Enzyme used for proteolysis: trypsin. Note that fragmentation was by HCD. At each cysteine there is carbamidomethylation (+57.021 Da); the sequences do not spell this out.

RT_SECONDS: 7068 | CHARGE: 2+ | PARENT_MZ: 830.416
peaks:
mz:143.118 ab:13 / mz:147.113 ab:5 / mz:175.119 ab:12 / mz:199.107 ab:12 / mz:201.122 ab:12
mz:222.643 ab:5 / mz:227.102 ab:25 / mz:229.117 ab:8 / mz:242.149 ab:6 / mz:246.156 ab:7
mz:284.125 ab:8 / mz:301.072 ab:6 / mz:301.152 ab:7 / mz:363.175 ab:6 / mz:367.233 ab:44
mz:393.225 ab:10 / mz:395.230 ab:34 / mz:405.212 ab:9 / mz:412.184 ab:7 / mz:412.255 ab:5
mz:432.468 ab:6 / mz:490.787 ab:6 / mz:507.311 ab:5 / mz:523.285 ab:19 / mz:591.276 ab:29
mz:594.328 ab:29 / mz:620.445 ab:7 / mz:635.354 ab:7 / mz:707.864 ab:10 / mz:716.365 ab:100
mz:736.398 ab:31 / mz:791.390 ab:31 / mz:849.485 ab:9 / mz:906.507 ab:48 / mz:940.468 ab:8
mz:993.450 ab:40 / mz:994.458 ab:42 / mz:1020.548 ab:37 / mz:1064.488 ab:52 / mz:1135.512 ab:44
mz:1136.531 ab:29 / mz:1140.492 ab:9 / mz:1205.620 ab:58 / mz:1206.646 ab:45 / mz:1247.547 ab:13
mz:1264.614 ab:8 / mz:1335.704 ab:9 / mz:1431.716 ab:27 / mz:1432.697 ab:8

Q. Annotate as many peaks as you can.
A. 175.119 is y1, 246.156 is y2, 393.225 is y3, 635.354 is y5, 736.398 is y6, 849.485 is y7, 906.507 is y8, 1020.548 is y9, 1205.620 is y11, 1431.716 is y13, 716.365 is y13++, 229.117 is b2, 1136.531 is b11-H2O, 201.122 is a2, 199.107 is int EP-CO, 227.102 is int EP, 284.125 is int PEG, 412.184 is int PEGQ

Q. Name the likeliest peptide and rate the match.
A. VEPEGQNGLTELFAR (prob. 90%)

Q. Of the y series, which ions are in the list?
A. y1, y2, y3, y5, y6, y7, y8, y9, y11 and y13.

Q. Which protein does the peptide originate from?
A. Zinc protease (B9G79_00390, A0A1Z3N3S6, Bdellovibrio bacteriovorus), residues 494 to 508.